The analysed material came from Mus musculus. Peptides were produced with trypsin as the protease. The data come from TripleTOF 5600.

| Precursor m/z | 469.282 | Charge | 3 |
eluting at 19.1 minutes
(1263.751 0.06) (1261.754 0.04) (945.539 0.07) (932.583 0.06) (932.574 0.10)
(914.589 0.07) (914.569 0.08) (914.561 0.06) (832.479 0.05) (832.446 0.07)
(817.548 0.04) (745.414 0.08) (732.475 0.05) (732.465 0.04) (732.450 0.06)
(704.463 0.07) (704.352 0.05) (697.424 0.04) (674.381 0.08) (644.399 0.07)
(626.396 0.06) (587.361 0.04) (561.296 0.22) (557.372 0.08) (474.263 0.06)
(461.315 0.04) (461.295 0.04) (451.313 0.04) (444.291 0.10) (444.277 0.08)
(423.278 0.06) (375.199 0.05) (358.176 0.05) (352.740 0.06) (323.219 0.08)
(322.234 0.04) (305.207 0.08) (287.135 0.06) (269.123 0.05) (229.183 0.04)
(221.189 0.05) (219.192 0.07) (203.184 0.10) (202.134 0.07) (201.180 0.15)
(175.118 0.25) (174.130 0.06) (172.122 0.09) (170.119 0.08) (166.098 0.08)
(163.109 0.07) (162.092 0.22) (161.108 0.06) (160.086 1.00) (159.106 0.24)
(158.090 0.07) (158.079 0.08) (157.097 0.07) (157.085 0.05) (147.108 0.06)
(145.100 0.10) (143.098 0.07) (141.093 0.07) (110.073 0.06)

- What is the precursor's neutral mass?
  1404.824 Da, calculated as (m/z − 1.00728) × 3.

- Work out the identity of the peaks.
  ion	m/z
y1	175.118
y3	375.199
y4	474.263
y5	561.296
y6	674.381
y7	745.414
y8	832.446
y9	945.539
b1	461.315
b4	732.465
b5(2+)	423.278
b6	932.583
y1-NH3	158.090
y2-NH3	287.135
y3-NH3	358.176
b2-NH3	557.372
b3-NH3	644.399
b6-H2O	914.569

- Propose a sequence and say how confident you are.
  [iTRAQ8plex]-RISAISVAER (confidence 0.99)

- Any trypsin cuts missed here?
  The number of missed sites is 1: after R1.

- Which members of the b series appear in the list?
  b1, b4, b5 and b6.